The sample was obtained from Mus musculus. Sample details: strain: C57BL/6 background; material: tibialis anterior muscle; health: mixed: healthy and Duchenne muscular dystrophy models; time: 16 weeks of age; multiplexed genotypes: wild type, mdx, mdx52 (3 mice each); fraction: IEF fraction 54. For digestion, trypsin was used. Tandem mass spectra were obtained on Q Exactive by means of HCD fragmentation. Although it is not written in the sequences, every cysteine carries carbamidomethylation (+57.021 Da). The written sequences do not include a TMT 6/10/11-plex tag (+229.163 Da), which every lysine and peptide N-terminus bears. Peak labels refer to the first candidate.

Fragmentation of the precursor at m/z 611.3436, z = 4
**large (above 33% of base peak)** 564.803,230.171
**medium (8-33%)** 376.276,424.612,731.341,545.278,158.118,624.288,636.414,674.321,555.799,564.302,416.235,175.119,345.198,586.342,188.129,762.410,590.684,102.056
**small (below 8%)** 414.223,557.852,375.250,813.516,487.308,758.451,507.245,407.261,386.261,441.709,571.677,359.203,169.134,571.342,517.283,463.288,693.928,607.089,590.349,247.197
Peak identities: 175.119 (y1+ +R) | 359.203 (y3+ +PS) | 813.516 (y5+ +PK) | 407.261 (y5++) | 636.414 (y7++ +TK) | 424.612 (y7+++) | 693.928 (y8++ +D) | 758.451 (y9++ +E) | 571.342 (y11+++ +PV) | 590.349 (y12+++ +G) | 345.198 (b1+ +D) | 416.235 (b2+ +A) | 545.278 (b3+ +E) | 674.321 (b4+ +E) | 731.341 (b5+ +G) | 517.283 (a3+) | 607.089 (parent-NH3++++) | 102.056 (E immonium) | 230.171 (cleaved tag) | 571.677 (y11+++ M+1) | 590.684 (y12+++ M+1)
Likeliest peptide: DAEEGPVEDTKPKPSR
ID confidence: 99%
Alternatives: none in contention
Modified residues: only the fixed ones; Theoretical neutral mass: 2441.3371 Da; Matched intensity: 48%; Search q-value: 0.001; Protein match: Troponin T, cardiac muscle (Tnnt2, P50752); Precursor neutral mass: 2441.345 Da